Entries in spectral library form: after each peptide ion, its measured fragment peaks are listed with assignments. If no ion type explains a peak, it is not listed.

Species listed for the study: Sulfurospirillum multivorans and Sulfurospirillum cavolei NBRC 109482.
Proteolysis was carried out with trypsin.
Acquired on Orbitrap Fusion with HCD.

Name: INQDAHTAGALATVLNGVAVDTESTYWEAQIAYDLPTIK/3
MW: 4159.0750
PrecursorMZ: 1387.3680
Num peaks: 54
130.086 4 y1-NH3
147.113 7 y1
228.135 4 b2
260.197 7 y2
271.140 6 internal NGV
285.156 4 internal LNG
342.177 6 internal NGVA
361.245 4 y3
384.223 4 internal VLNG
440.286 10 y4-H2O
458.297 100 y4
546.775 6 b11²⁺
571.381 35 y5
623.813 22 b13-H2O²⁺
632.818 8 b13²⁺
673.347 17 b14-H2O²⁺
679.316 7 b6
682.351 5 b14²⁺
686.409 31 y6
738.894 4 b15²⁺
780.364 6 b7
795.916 4 b16²⁺
815.420 7 b17-H2O²⁺
824.427 39 b17²⁺
833.390 4 b8-H2O
849.472 36 y7
851.403 10 b8
864.956 5 b18-H2O²⁺
865.454 6 b18-NH3²⁺
873.960 5 b18²⁺
900.477 5 b19-H2O²⁺
900.972 6 b19-NH3²⁺
908.422 6 b9
909.480 4 b19²⁺
909.982 5 b19²⁺ M+1
920.509 58 y8
979.459 21 b10
1033.593 24 y9
1092.544 21 b11
1144.625 4 y10-NH3
1161.652 17 y10
1163.582 23 b12
1232.689 26 y11
1246.619 9 b13-H2O
1264.628 9 b13
1345.685 12 b14-H2O
1361.732 17 y12
1363.689 12 b14
1476.782 13 b15
1547.812 20 y13
1590.825 5 b16
1710.874 5 y14
1711.878 7 y14 M+1
1746.913 6 b18
Match confidence: 0.99

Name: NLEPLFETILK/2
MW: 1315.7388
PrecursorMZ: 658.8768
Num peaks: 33
120.081 4 imm. F
129.102 4 y1-H2O
130.086 3 y1-NH3
147.113 6 y1
183.149 7 internal PL-CO
200.139 86 a2
211.108 23 b2-NH3
211.144 7 internal PL
215.139 3 internal TI
228.134 68 b2
243.134 3 internal LE
260.197 6 y2
277.118 2 internal FE
339.166 5 b3-H2O
340.150 11 b3-NH3
357.177 45 b3
358.213 4 internal PLF
360.156 2 internal FET-H2O
373.281 3 y3
378.166 3 internal FET
474.329 12 y4
480.792 14 y8²⁺
487.256 10 internal EPLF
491.250 2 internal LFET
588.304 12 internal PLFET
603.372 10 y5
701.388 11 internal PLFETI
750.441 19 y6
863.525 9 y7
942.568 3 y8-H2O
960.578 100 y8
1071.610 9 y9-H2O
1089.620 24 y9
Match confidence: 0.99

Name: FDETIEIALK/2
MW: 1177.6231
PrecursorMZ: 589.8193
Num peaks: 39
120.081 100 imm. F
129.102 18 y1-H2O
130.086 7 y1-NH3
147.113 15 y1
157.134 3 internal IA-CO
185.129 4 internal IA
187.144 4 internal TI-CO
213.087 4 internal ET-H2O
215.139 5 internal TI
217.082 2 internal DE-CO
231.098 2 internal ET
235.108 41 a2
243.134 6 internal IE
245.077 7 internal DE
260.197 10 y2
263.103 48 b2
314.171 5 internal EIA
326.171 4 internal ETI-H2O
328.114 4 internal DET-H2O
331.234 21 y3
344.182 6 internal ETI
346.125 5 internal DET
356.218 3 internal IEI
364.150 3 a3
392.145 8 b3
427.255 5 internal IEIA
444.318 16 y4
457.266 3 internal TIEI
473.224 5 internal ETIE
475.183 6 b4-H2O
493.194 5 b4
555.351 4 y5-H2O
573.361 25 y5
686.446 24 y6
787.494 33 y7
898.526 8 y8-H2O
916.536 39 y8
1013.552 5 y9-H2O
1031.563 32 y9
Match confidence: 0.99

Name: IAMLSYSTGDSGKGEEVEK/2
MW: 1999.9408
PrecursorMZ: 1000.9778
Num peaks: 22
104.053 16 imm. M
129.102 23 y1-H2O
130.086 13 y1-NH3
136.076 13 imm. Y
147.113 27 y1
157.134 22 a2
185.129 96 b2
258.145 29 y2-H2O
276.155 34 y2
316.169 100 b3
332.164 12 internal MLS
375.224 21 y3
401.258 16 a4
403.201 12 internal AMLS
429.253 11 b4
498.275 11 b5-H2O
504.267 17 y4
690.331 28 y6
962.481 25 y9
1134.529 19 y11
1235.575 14 y12
1322.609 23 y13
Match confidence: 0.99

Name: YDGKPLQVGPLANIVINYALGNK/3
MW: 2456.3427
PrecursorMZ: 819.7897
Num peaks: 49
129.102 31 y1-H2O
136.076 22 imm. Y
147.113 6 y1
155.082 7 internal GP
183.149 15 internal PL-CO
186.087 6 internal AN
186.124 20 internal GK
200.139 13 internal QV-CO
211.144 11 internal PL
228.134 14 internal QV
261.155 8 y2
268.165 6 internal GPL
278.114 5 internal NY
279.097 9 b2
282.181 5 internal PLA
299.171 7 internal LAN
301.150 8 y3-NH3
318.177 28 y3
327.203 8 internal NIV
339.203 26 internal PLQ
349.151 7 internal NYA
396.224 10 internal PLAN
431.262 26 y4
438.271 15 internal PLQV
446.204 6 b4-H2O
462.235 9 internal INYA
464.214 11 b4
479.753 6 b9²⁺
502.299 21 y5
528.280 6 b10²⁺
584.822 7 b11²⁺
620.342 6 b12²⁺
665.363 19 y6
674.352 6 b6
677.363 19 b13²⁺
733.905 18 b14²⁺
779.406 49 y7
802.410 16 b7
892.490 88 y8
901.479 24 b8
958.500 29 b9
974.530 5 y9-NH3
991.558 100 y9
1104.642 21 y10
1168.639 7 b11
1218.687 25 y11
1239.675 8 b12
1289.724 11 y12
1353.717 14 b13
Match confidence: 0.99